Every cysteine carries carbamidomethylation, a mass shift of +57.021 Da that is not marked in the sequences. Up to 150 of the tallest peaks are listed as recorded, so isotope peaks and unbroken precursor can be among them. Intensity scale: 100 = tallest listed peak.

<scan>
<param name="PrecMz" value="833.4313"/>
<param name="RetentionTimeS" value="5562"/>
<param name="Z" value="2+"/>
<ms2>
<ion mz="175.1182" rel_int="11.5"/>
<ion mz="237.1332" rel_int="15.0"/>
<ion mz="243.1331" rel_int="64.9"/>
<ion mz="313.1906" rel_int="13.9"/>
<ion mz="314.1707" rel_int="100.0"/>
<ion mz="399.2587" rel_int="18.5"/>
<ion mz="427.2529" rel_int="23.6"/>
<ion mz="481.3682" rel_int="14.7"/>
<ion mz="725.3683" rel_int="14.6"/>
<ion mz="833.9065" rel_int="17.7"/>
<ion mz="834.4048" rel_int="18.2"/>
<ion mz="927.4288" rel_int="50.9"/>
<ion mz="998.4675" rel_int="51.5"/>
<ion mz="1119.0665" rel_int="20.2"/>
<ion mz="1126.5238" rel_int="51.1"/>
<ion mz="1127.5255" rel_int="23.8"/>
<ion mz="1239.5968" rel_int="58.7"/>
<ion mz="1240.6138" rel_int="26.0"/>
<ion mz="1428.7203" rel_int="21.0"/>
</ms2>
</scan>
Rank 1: LEAILQASDGHNLER
ID confidence: secure, 99%
Calculated mass: 1664.8482 Da
Error: -0.1 ppm
Explained intensity: 76%
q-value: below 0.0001
Neutral mass: 1664.848 Da
Stretches of unproven order: L1-E2, S8-D9, G10-E14
Annotation:
- y(1), 175.1182
- y(6), 725.3683
- y(8), 927.4288
- y(9), 998.4675
- y(10), 1126.5238
- y(11), 1239.5968
- b(2), 243.1331
- b(3), 314.1707
- b(4), 427.2529
- a(4), 399.2587
- y(10) 13C, 1127.5255

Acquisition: Sample from Pseudomonas aeruginosa PAO1. Conditions of this sample: material: cells; medium: M9 minimal medium; time: 16 h (mid-log phase). Proteins were subjected to digestion with trypsin. Spectrometer: Q Exactive.